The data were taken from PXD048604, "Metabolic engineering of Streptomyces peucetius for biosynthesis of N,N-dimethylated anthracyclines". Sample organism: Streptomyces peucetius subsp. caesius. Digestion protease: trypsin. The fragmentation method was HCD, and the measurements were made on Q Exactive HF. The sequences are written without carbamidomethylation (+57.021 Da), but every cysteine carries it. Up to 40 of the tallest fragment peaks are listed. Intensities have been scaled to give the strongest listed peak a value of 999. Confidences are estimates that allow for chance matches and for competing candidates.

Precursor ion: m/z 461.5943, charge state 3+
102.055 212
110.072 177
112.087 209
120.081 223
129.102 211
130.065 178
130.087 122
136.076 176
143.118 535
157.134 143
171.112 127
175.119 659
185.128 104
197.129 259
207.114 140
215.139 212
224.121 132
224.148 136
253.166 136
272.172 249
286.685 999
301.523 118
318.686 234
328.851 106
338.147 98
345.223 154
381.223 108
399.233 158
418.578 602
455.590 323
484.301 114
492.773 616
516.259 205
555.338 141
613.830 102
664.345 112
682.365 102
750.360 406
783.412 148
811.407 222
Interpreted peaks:
175.119: y1
286.685: y5++
492.773: y8++
328.851: y8+++
418.578: y10+++
399.233: b3
682.365: b5
811.407: b6
484.301: y4-NH3
555.338: y5-NH3
381.223: b3-H2O
102.055: a1
215.139: a2
783.412: a6
455.590: precursor-H2O+++
143.118: internal GI-CO
171.112: internal GI
112.087: imm(R-NH3)
Putative IDs:
- ELRPWEAGIRR | 0.90
Modifications: none; Precursor error: +2.3 ppm; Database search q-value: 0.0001; Stretches of unproven order: L2-R3, P4-W5, A7-R10